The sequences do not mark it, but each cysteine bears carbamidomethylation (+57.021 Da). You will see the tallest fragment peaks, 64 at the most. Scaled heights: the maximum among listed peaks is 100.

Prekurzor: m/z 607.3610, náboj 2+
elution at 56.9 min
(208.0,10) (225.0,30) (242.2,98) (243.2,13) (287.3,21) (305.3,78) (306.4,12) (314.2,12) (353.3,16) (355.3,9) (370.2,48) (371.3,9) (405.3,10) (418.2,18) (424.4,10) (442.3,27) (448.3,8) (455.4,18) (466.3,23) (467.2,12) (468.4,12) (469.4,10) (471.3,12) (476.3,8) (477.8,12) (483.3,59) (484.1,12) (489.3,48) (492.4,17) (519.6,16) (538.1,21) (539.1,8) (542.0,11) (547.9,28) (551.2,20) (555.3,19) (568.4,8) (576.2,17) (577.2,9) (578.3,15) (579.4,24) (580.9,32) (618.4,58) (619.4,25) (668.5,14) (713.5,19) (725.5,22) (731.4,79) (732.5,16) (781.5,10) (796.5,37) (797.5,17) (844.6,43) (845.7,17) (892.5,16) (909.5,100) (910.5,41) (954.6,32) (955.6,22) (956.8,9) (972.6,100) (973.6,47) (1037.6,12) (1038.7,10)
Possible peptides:
1) LQQLIEALKGT (confidence 99%)
PTMs: none | Formula: C54H96N14O17 | Monoisotopic mass: 1212.7078 Da | Mass error: -0.3 ppm | Matched intensity: 68% | Precursor neutral mass: 1212.707 Da
Explained peaks: 305.3 y3+; 418.2 y4+; 489.3 y5+; 618.4 y6+; 731.4 y7+; 844.6 y8+; 972.6 y9+; 242.2 b2+; 370.2 b3+; 483.3 b4+; 725.5 b6+; 796.5 b7+; 909.5 b8+; 1037.6 b9+; 471.3 y5-H2O+; 353.3 b3-NH3+; 466.3 b4-NH3+; 578.3 b5-H2O+; 579.4 b5-NH3+; 892.5 b8-NH3+; 455.4 a4+; 568.4 a5+; 371.3 b3+ M+1; 484.1 b4+ M+1; 619.4 y6+ M+1; 732.5 y7+ M+1; 797.5 b7+ M+1; 845.7 y8+ M+1; 910.5 b8+ M+1; 973.6 y9+ M+1

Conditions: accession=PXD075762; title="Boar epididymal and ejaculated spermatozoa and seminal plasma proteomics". Species: Sus scrofa domesticus. Conditions of this sample: strain: Pietrain; material: epididymal spermatozoa; health: mature fertile; fraction: gel band 14; extract: SDS extraction, SDS-PAGE in-gel tryptic digest. The proteins were cleaved with trypsin. For these measurements the instrument was LTQ Orbitrap Velos and fragmentation was done by CID. Expect fragment mass errors of up to 0.5 m/z.